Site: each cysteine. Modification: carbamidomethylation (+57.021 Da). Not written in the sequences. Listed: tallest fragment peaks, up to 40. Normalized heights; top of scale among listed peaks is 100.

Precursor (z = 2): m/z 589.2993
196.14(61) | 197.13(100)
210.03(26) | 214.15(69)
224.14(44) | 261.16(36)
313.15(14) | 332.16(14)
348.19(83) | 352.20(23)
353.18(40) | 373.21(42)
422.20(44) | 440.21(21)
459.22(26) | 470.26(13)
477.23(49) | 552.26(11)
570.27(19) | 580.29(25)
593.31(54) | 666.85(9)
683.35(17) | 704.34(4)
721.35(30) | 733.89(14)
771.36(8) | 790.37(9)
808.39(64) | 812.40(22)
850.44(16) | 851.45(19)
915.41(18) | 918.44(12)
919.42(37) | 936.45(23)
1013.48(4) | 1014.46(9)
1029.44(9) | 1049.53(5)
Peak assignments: 261.16: y2, 348.19: y3, 477.23: y4, 721.35: y6, 808.39: y7, 936.45: y8, 1049.53: y9, 459.22: y4-H2O, 790.37: y7-H2O, 918.44: y8-H2O, 919.42: y8-NH3, 224.14: b2-H2O, 352.20: b3-H2O, 353.18: b3-NH3, 440.21: b4-NH3, 570.27: b5-H2O, 683.35: b6-H2O, 812.40: b7-H2O, 1013.48: b9-H2O, 1014.46: b9-NH3, 214.15: a2, 580.29: p-H2O(2+), 332.16: int(SML)
Potential peptides:
1) QLQSMLESNK [firm]
PTMs: none; Elemental formula: C48H84N14O18S; Calculated monoisotopic mass: 1176.5809 Da; Precursor error: +2.7 ppm; Protein match: Fibrinogen gamma chain (fgg, A0A1S3RF10); Location: 128-137; Organism: Salmo salar; Observed mass: 1176.584 Da; Specificity: one end was not made by the enzyme; Stretches of unproven order: M5-L6, N9-K10

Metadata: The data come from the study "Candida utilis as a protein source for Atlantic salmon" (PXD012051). Organism: Salmo salar. Enzymatic digestion was performed using trypsin. The mass spectrometer was Q Exactive.